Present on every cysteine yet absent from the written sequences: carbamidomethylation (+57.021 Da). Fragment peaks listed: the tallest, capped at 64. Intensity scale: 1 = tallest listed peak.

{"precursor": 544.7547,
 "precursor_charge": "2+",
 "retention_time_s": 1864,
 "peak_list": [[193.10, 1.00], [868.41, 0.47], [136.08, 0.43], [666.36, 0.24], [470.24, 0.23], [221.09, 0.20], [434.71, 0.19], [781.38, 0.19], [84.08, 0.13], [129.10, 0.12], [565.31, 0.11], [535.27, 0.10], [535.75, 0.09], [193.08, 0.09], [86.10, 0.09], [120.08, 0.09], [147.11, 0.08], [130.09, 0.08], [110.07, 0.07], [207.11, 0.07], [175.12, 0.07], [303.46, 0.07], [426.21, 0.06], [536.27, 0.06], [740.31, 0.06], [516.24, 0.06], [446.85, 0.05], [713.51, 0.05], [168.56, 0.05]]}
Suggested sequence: GYSDTFRDK (prob. 99%)
Formula: C47H69N13O17; Monoisotopic mass: 1087.4934 Da; Precursor error: +1.3 ppm; Intensity explained: 75%; Cleavages seen: 6 of 8; Species: Bacillus atrophaeus; Measured neutral mass: 1087.495 Da; Order not fixed by the main ion series: F6-D8
Ions assigned: 84.08 [immonium K-NH3], 120.08 [immonium F], 129.10 [y1-H2O], 130.09 [y1-NH3], 136.08 [immonium Y], 147.11 [y1], 193.10 [a2], 221.09 [b2], 434.71 [y7²⁺], 516.24 [y8²⁺], 535.75 [prec-H2O²⁺], 565.31 [y4], 666.36 [y5], 781.38 [y6], 868.41 [y7]

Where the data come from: The sample is from Bacillus atrophaeus ATCC 9372. Conditions of this sample: strain: ATCC 9372; material: spores; extract: SDS-PAGE single band, trypsin digest. The digesting enzyme was trypsin. The experiment used Q Exactive HF as its mass spectrometer.